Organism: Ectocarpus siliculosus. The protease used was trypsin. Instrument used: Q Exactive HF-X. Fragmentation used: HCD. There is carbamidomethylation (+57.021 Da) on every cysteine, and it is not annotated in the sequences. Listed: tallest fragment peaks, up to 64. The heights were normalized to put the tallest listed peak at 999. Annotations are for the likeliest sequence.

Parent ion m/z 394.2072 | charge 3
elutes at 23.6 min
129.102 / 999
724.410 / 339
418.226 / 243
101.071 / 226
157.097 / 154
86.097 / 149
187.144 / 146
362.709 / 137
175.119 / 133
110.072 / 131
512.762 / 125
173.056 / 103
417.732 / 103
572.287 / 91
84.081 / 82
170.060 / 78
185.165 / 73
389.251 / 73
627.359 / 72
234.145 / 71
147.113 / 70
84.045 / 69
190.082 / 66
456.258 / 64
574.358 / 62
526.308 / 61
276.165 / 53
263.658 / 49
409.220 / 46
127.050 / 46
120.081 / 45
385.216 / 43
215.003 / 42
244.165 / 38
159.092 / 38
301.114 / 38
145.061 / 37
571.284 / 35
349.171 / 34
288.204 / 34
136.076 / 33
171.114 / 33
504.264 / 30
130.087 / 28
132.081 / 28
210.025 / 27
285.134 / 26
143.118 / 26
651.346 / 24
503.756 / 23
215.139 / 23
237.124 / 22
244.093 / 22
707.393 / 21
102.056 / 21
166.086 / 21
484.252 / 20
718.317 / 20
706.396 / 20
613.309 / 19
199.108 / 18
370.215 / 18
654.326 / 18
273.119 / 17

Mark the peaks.
175.119 = y1 +R, 288.204 = y2 +I, 389.251 = y3 +T, 526.308 = y4 +H, 263.658 = y4(2+), 627.359 = y5 +T, 724.410 = y6 +P, 362.709 = y6(2+), 484.252 = y8(2+) +DQ, 512.762 = y9(2+) +G, 157.097 = b2 +GV, 503.756 = b10(2+), 706.396 = y6-18, 417.732 = y7-18(2+), 418.226 = y7-17(2+), 129.102 = a2, 145.061 = int. GD-28, 171.114 = int. PT-28, 173.056 = int. GD, 187.144 = int. TI-28, 199.108 = int. PT, 215.139 = int. TI, 244.093 = int. DQ, 301.114 = int. GDQ, 84.045 = Imm-Q-17, 86.097 = Imm-L/I, 101.071 = Imm-Q, 110.072 = Imm-H

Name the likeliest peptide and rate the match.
{"GVGDQPTHTIR": "99%"}

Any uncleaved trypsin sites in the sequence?
No missed cleavages.